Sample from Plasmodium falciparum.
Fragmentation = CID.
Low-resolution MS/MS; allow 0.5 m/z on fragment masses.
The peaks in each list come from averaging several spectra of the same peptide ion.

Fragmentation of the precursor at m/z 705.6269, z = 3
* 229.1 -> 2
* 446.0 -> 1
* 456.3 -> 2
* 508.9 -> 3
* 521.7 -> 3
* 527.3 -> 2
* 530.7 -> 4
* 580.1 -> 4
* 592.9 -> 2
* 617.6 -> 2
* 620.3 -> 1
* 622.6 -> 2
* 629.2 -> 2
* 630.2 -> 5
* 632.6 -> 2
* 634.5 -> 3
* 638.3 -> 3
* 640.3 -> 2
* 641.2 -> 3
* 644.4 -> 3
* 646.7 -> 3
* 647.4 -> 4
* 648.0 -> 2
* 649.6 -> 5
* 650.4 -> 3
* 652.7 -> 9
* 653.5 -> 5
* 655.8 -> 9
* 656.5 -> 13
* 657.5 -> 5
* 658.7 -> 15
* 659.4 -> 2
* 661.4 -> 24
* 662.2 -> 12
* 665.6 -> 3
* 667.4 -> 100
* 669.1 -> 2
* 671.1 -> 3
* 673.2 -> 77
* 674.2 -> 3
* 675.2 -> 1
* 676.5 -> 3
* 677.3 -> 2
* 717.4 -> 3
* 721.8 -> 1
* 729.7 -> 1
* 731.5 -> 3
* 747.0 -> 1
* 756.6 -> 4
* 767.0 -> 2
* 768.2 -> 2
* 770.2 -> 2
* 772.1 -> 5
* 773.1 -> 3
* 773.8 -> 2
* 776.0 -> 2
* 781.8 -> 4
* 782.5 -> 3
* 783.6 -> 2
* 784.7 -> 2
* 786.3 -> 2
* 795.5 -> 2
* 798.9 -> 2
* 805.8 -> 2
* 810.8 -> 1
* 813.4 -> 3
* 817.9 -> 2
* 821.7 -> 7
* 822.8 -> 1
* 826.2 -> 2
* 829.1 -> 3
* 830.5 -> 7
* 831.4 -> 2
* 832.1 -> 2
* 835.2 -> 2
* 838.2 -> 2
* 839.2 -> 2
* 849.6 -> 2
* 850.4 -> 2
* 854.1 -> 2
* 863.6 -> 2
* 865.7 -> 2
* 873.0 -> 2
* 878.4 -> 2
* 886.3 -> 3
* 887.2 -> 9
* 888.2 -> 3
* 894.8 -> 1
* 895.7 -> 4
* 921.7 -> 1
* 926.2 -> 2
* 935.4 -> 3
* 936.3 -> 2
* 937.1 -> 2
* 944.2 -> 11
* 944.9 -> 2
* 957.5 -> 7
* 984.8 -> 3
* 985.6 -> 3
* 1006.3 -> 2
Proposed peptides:
  NNNIEEKDTS(ph)SFEHNEK 50%
  NNNIEEKDT(ph)SSFEHNEK 30%
  NNNIEEKDTSS(ph)FEHNEK 20%
Peak annotations (first sequence): 673.2 parent-H3PO4+++, 656.5 y5+, 944.2 y15++, 652.7 y11-H3PO4++, 887.2 y14++, 830.5 y13++, 957.5 b8+, 657.5 y5+ iso1, 527.3 y4+, 229.1 b2+